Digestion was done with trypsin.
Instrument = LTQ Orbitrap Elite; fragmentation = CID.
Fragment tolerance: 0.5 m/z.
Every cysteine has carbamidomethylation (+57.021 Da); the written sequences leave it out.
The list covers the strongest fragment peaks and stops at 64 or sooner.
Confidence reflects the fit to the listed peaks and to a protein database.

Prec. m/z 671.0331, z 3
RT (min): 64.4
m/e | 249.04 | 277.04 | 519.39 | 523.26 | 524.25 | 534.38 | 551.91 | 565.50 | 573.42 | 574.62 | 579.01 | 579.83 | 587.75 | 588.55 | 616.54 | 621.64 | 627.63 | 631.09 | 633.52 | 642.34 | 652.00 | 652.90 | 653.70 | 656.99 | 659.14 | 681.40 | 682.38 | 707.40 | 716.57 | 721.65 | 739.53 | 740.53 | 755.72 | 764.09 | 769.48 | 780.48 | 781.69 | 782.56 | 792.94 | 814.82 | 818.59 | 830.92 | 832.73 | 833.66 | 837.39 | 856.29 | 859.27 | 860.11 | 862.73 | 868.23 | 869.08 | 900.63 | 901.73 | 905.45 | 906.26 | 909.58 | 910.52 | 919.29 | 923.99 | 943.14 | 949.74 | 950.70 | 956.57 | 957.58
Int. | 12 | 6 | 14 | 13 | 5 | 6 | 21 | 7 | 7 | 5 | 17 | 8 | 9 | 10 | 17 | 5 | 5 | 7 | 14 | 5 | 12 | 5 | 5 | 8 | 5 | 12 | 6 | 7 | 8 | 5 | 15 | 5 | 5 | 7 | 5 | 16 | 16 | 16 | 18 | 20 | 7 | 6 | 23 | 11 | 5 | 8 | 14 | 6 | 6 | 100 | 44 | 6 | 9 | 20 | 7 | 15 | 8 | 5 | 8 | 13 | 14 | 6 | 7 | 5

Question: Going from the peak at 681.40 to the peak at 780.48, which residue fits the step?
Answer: The two peaks differ by 99.08; this matches valine (V), residue mass 99.07.

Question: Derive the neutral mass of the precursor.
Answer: 2010.077 Da, the result of (m/z minus 1.00728) times 3.

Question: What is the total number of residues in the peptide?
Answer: It contains 16 residues.

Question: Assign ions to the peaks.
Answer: 534.38 -> y4 | 681.40 -> y5 +F | 780.48 -> y6 +V | 909.58 -> y7 +E | 519.39 -> y8^2 +K | 587.75 -> y9^2 +H | 652.00 -> y10^2 +K | 716.57 -> y11^2 +E | 832.73 -> y13^2 +TM | 868.23 -> y14^2 +A | 949.74 -> y15^2 +Y | 633.52 -> y15^3 | 277.04 -> b2 +LY | 837.39 -> b7 | 551.91 -> b9^2 +HK | 616.54 -> b10^2 +E | 739.53 -> b12^2 +VF | 249.04 -> a2 | 579.01 -> y9-H2O^2 or y14^3 | 682.38 -> y5 isotope | 910.52 -> y7 isotope

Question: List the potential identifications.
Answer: LYATMEKHKEVFFVIR (almost certain, 99%)

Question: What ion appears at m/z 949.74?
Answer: That peak, m/z 949.74, is y15^2: the last 15 residues (YATMEKHKEVFFVIR), charge 2+.

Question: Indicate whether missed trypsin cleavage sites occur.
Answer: Total missed: 2 (after K7 and K9).

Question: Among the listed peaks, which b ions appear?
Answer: b2, b7, b9, b10 and b12.

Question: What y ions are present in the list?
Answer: y4, y5, y6, y7, y8, y9, y10, y11, y13, y14 and y15.